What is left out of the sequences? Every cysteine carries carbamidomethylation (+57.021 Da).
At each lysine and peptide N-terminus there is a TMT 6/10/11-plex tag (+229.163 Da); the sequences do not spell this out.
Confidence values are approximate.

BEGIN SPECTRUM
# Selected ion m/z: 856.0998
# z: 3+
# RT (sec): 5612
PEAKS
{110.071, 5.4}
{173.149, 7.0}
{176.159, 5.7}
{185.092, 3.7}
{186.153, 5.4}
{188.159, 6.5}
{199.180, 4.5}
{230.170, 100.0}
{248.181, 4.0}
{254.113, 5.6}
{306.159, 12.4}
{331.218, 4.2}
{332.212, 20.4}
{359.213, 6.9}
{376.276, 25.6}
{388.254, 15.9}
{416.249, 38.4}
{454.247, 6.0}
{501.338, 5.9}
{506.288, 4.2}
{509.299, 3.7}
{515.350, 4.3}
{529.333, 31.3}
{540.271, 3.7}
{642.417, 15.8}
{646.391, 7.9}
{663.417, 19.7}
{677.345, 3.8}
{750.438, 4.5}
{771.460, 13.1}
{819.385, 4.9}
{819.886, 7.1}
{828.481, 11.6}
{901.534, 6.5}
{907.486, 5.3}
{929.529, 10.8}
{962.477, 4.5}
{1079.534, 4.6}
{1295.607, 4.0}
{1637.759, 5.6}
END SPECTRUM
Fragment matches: {"376.276": "y1 +K", "663.417": "y3 +MR", "332.212": "y3^2", "907.486": "y5 +ED", "454.247": "y5^2", "1079.534": "y7 +GD", "540.271": "y7^2", "1295.607": "y9 +SE", "1637.759": "y13", "819.385": "y13^2", "416.249": "b1 +W", "529.333": "b2 +L", "642.417": "b3 +L", "771.460": "b4 +E", "828.481": "b5 +G", "929.529": "b6 +T", "515.350": "y2-NH3", "646.391": "y3-NH3", "388.254": "a1", "501.338": "a2", "901.534": "a6", "185.092": "PS internal", "230.170": "whole tag", "819.886": "y13^2 13C"}
Best hit: WLLEGTPSSASEGDEDMRK (confidence 99%)
Mods: only the fixed ones
Formula: C104[13C]8H178N26[15N]2O38S
Calculated mass: 2565.2787 Da
Precursor error: -0.4 ppm
Matched intensity: 81%
Cleavages seen: 11 of 18
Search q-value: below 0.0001
Protein's organism: Mus musculus
Neutral mass: 2565.278 Da
Residues whose order the peaks leave open: P7-A10, S11-E12, G13-D14, E15-D16, M17-R18

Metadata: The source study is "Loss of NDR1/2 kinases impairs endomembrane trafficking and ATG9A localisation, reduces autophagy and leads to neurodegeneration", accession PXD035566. The sample was prepared from Mus musculus. Recorded for this sample: strain: C57BL/6J background; material: hippocampus; time: postnatal day 20; extract: total proteome (phospho-enrichment flow-through), high-pH reversed-phase fraction; tmt mix: 5 control and 5 Ndr1/2 double knockout hippocampi; fraction: high-pH fraction 4. Protein cleavage by trypsin. Acquisition details: instrument Orbitrap Eclipse, fragmentation HCD.